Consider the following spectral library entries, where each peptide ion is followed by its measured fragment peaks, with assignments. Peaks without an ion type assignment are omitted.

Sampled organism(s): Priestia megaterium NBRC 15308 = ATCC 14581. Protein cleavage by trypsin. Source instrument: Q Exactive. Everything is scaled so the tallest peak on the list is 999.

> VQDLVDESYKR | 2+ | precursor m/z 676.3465
BEGIN PEAKS
797.376(999) = y6
343.160(927) = b3
682.351(922) = y5
175.119(914) = y1
896.445(716) = y7
228.134(556) = b2
244.093(544) = int QD
211.108(519) = b2-17
553.311(401) = y4
1124.557(386) = y9
1234.598(246) = y10-18
1009.536(239) = y8
357.177(211) = int QDL
201.123(173) = int DL-28
428.249(144) = a4
229.118(137) = int DL
328.183(116) = int DLV
326.135(113) = b3-17
158.092(108) = y1-17
102.055(102) = imm. E
780.356(94) = y6-17
466.274(93) = y3
664.339(87) = y5-18
779.369(83) = y6-18
112.087(69) = imm. R-17
456.242(66) = b4
213.159(63) = int LV
185.164(62) = int LV-28
303.212(59) = y2
505.271(54) = y8^2+
665.323(45) = y5-17
292.164(39) = int YK
101.071(38) = imm. Q
438.236(35) = b4-18
136.075(34) = imm. Y
200.139(32) = a2
END PEAKS
ID confidence: confident

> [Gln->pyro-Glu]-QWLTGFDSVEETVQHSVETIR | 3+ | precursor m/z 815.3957
BEGIN PEAKS
841.451(999) = y7
969.506(939) = y8
1169.628(687) = y10
704.394(624) = y6
1068.579(535) = y9
1298.678(461) = y11
494.241(401) = b4-18
518.293(395) = y4
175.119(387) = y1
215.139(348) = int LT
551.262(346) = b5-18
187.144(285) = int LT-28
298.118(274) = b2
1427.711(269) = y12
512.249(268) = b4
952.486(258) = y8-17
389.248(248) = y3
197.128(242) = int LT-18
411.201(214) = b3
270.123(192) = a2
280.108(181) = b2-18
201.123(155) = int TV
383.207(155) = a3
617.360(148) = y5
187.108(146) = int SV
714.352(115) = y12^2+
229.118(79) = int VE
705.847(75) = y12-17^2+
288.201(70) = y2
320.125(67) = int GFD
203.064(62) = int DS
END PEAKS
ID confidence: confident